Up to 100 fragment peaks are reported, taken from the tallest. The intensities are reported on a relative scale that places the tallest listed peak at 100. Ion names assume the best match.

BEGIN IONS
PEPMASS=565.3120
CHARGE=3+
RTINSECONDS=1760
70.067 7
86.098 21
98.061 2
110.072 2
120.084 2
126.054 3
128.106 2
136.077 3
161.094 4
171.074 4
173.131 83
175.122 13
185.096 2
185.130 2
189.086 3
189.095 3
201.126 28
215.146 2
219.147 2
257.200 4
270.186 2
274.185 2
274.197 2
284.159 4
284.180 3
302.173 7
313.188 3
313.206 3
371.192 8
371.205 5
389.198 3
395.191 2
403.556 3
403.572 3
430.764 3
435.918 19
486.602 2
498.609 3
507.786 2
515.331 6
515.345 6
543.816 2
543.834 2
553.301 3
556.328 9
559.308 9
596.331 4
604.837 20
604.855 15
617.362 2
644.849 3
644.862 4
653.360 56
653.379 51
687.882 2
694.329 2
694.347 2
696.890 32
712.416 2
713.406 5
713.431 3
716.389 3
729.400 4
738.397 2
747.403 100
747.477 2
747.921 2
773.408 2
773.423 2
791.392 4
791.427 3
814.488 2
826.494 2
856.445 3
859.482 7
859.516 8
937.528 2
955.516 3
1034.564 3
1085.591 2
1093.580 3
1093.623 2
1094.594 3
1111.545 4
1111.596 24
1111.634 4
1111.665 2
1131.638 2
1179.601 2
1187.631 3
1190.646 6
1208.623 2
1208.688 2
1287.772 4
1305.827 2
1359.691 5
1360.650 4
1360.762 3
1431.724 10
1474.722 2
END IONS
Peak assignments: 70.067 (imm(P)), 86.098 (imm(L/I)), 173.131 (a2+), 175.122 (y1+), 185.130 (int. AL), 201.126 (b2+), 284.159 (b3-H2O+), 302.173 (b3+), 371.192 (b4-H2O+), 389.198 (b4+), 498.609 (y14+++), 507.786 (y9++), 515.345 (y4+), 556.328 (y10++), 559.308 (p-H2O+++), 596.331 (y11-NH3++), 604.837 (y11++), 644.849 (y12-NH3++), 653.360 (y12++), 687.882 (y13-H2O++), 696.890 (y13++), 738.397 (y14-H2O++), 747.403 (y14++), 814.488 (y7+), 1093.623 (y10-H2O+), 1094.594 (y10-NH3+), 1111.634 (y10+), 1179.601 (b12+), 1190.646 (y11-H2O+), 1208.688 (y11+)
Likeliest peptide: SITSPPPAEALDALRR
Conf.: 99%
Could also be: none
Molecular formula: C73H124N22O24
Calculated mass: 1692.9159 Da
Error: -1.0 ppm
Share of listed intensity explained: 59%
Observed mass: 1692.914 Da
Stretches of unproven order: S1-I2, A8-E9, A10-D12, A13-R15

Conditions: Source organism: Streptomyces globisporus. Sample details: material: mycelium; setting: rhizosphere isolate of wild medicinal plants; medium: ISP-4 broth; time: 3 days growth; extract: intracellular proteins, tryptic digest. Enzyme used for proteolysis: trypsin. Instrument = TripleTOF 5600.